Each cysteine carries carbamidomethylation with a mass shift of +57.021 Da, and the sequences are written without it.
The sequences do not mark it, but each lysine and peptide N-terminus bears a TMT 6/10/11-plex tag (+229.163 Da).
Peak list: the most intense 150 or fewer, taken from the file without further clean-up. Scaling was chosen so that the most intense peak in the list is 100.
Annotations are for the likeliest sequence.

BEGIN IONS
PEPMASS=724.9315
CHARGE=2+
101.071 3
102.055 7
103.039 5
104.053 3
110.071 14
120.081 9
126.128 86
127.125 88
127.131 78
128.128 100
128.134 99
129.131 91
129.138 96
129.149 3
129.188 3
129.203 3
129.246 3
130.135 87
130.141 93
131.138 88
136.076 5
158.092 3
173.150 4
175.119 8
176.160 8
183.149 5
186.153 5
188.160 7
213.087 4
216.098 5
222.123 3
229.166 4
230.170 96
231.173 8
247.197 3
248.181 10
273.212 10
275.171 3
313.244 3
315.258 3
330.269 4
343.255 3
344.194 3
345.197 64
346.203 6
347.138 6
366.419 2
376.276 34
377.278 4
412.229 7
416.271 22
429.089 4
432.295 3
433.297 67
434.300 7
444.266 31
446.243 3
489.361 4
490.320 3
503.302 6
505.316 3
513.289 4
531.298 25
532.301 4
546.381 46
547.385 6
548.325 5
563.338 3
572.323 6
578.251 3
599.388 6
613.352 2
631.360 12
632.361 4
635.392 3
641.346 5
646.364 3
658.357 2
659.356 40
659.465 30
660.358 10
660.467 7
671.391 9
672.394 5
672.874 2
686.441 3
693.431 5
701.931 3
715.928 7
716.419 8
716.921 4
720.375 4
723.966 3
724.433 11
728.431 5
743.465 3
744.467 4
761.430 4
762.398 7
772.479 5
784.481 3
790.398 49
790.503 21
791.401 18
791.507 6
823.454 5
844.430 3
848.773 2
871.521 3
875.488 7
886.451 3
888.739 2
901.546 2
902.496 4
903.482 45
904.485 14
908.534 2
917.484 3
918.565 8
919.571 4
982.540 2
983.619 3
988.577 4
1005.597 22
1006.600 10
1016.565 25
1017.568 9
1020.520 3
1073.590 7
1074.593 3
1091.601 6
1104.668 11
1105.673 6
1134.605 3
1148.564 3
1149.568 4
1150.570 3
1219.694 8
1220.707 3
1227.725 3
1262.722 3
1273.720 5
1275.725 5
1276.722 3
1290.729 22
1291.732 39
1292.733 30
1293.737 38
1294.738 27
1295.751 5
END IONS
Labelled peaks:
y1 376.276
y2 433.297
y3 546.381
y4 659.465
y5 790.503
y6 918.565
y7 1005.597
y7^2 503.302
y8 1104.668
b1 345.197
b2 444.266
b3 531.298
b4 659.356
b5 790.398
b6 903.482
b7 1016.565
b8 1073.590
y6-17 901.546
y7-17 988.577
b3-18 513.289
b4-18 641.346
b6-17 886.451
a2 416.271
a4 631.360
a5 762.398
a6 875.488
prec-18^2 715.928
prec-17^2 716.419
int(SQ) 216.098
int(SQM) 347.138
imm. Q 101.071
imm. M 104.053
intact tag 230.170
reporter ion 126.128
reporter ion 127.125
reporter ion 127.131
reporter ion 128.128
reporter ion 128.134
reporter ion 129.131
reporter ion 129.138
reporter ion 130.135
reporter ion 130.141
reporter ion 131.138
intact tag M+1 231.173
b1 M+1 346.203
y1 M+1 377.278
y2 M+1 434.300
b3 M+1 532.301
y3 M+1 547.385
a4 M+1 632.361
b4 M+1 660.358
y4 M+1 660.467
prec-17^2 M+1 716.921
b5 M+1 791.401
y5 M+1 791.507
b6 M+1 904.485
y6 M+1 919.571
y7 M+1 1006.600
b7 M+1 1017.568
b8 M+1 1074.593
y8 M+1 1105.673
Peptide call: DVSQMLLGK (prob. 99%)
Modifications: only the fixed ones; Monoisotopic mass: 1447.8474 Da; Intensity explained: 77%; Bond coverage: 8 of 8; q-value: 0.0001; Observed mass: 1447.848 Da; Order not fixed by the main ion series: none

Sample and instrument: Sample organism: Rattus norvegicus. Conditions of this sample: strain: INS-1E; material: cell lysate; medium: Krebs-Ringer bicarbonate HEPES buffer; multiplexed conditions: high glucose 16.7 mM and low glucose 2.5 mM at 5, 30 and 60 min. Proteins were subjected to digestion with trypsin. The instrument in this experiment was LTQ Orbitrap Elite.